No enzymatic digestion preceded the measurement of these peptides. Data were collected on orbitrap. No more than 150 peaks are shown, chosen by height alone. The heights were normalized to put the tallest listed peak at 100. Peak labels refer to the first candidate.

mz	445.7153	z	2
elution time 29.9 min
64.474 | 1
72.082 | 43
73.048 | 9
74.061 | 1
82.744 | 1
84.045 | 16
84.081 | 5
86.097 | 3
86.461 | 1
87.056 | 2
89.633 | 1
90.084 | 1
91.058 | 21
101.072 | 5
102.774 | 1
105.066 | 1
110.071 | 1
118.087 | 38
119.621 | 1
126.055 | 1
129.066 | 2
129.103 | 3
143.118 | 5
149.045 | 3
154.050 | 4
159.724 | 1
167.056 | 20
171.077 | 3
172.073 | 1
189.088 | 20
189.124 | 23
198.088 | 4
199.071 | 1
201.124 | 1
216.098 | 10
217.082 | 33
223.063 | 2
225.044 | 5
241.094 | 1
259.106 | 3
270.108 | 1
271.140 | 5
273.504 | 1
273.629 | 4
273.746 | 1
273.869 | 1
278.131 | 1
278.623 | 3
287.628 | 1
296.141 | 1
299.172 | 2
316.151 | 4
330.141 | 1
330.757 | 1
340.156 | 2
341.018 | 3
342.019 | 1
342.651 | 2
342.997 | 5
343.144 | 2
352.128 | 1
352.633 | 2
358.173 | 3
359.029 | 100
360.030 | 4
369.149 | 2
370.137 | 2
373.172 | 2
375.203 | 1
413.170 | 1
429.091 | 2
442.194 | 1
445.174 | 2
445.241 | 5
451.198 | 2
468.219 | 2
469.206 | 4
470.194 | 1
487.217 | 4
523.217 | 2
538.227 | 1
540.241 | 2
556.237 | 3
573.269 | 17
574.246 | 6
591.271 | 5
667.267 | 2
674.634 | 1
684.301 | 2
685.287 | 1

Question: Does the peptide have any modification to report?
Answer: No, none to report.

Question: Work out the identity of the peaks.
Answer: y1+ +V at 118.087, y2+ +A at 189.124, b2+ +SE at 217.082, b3+ +V at 316.151, b4+ +G at 373.172, b5+ +N at 487.217, b6+ +S at 574.246, y3-H2O+ at 299.172, b2-H2O+ at 199.071, b5-H2O+ at 469.206, b5-NH3+ at 470.194, b6-H2O+ at 556.237, b7-H2O+ at 684.301, a2+ at 189.088, internal GNS-H2O at 241.094, internal GNS at 259.106, internal VGN at 271.140, internal NSQ at 330.141, internal VGNS at 358.173, V immonium at 72.082, E-H2O immonium at 84.045, N immonium at 87.056, Q immonium at 101.072

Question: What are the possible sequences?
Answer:
1. SEVGNSQAV, 0.99

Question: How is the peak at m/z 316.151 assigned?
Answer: The signal at m/z 316.151 corresponds to b3+, namely the first 3 residues (SEV), charge 1+.

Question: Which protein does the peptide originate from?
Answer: Receptor tyrosine-protein kinase erbB-3 (ERBB3, P21860), residues 20 to 28.

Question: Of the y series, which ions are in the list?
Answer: y1 and y2.